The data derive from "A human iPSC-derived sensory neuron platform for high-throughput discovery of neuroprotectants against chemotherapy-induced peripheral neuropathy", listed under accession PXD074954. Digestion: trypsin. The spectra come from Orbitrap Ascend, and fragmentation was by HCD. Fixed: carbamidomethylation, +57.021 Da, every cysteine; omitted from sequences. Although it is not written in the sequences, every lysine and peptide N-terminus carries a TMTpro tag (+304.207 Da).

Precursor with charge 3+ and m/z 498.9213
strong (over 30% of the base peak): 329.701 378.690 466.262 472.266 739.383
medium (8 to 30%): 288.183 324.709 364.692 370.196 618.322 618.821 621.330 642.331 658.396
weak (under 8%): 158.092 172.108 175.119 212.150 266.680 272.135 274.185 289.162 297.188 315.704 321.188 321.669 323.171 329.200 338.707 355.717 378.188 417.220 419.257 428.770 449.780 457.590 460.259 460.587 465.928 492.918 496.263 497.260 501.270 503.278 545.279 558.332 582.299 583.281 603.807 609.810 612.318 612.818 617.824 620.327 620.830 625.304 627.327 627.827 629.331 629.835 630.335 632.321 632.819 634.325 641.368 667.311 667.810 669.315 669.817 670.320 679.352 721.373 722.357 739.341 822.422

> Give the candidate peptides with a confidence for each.
GGRT[Phospho]PPQQGGR (firm, 99%)

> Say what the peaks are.
175.119  y1
289.162  y3
417.220  y4
545.279  y5
642.331  y6
321.669  y6²⁺
739.383  y7
370.196  y7²⁺
419.257  b2
288.183  b3²⁺
378.690  b4²⁺
603.807  b8²⁺
158.092  y1-NH3
272.135  y3-NH3
625.304  y6-NH3
722.357  y7-NH3
822.422  y8-H3PO4
558.332  b3-NH3
658.396  b4-H3PO4
739.341  b4-NH3
329.701  b4-H3PO4²⁺
466.262  parent-H3PO4³⁺
492.918  parent-H2O³⁺
323.171  PPQ internal